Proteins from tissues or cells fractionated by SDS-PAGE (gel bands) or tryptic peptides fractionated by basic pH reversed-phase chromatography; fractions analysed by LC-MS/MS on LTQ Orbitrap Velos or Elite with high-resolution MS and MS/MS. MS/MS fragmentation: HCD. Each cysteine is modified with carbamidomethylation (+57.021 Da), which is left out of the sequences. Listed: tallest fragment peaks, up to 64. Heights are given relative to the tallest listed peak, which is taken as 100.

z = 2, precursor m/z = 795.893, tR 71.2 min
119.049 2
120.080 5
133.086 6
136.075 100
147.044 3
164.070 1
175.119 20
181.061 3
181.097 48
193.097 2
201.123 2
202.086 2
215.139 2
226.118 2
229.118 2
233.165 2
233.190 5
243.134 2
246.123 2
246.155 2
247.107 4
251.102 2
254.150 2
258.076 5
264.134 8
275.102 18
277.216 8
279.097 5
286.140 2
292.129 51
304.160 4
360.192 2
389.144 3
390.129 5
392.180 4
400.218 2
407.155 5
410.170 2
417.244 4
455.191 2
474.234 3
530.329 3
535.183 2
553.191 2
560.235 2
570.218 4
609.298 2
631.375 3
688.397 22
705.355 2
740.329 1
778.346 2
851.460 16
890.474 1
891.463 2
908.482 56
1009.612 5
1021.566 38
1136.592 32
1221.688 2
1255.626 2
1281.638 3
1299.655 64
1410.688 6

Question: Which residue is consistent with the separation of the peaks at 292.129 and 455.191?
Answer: With a residue mass of 163.063, tyrosine (Y) matches the gap of 163.062.

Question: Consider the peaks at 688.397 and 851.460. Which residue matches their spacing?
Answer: A residue mass of 163.063, that of tyrosine (Y), matches the observed gap of 163.063.

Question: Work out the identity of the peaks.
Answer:
  136.075 immonium Y
  175.119 y1
  201.123 DL-CO internal
  215.139 TL internal
  229.118 DL internal
  243.134 LE internal
  251.102 YD-CO internal
  264.134 a2
  275.102 b2-NH3
  279.097 YD internal
  286.140 DLG internal
  292.129 b2
  304.160 y2
  392.180 YDL internal
  400.218 y3-NH3
  407.155 QYD internal
  417.244 y3
  455.191 b3
  530.329 y4
  553.191 b4-NH3
  570.218 b4
  631.375 y5
  688.397 y6
  705.355 y12-H2O++
  740.329 b6
  851.460 y7
  890.474 y8-H2O
  891.463 y8-NH3
  908.482 y8
  1021.566 y9
  1136.592 y10
  1281.638 y11-H2O
  1299.655 y11
  1410.688 y12-NH3

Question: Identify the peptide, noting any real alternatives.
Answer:
1. YQYDLGYGTLLER, 99%

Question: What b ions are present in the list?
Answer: b2, b3, b4 and b6.

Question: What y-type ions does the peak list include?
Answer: y1, y2, y3, y4, y5, y6, y7, y8, y9, y10 and y11.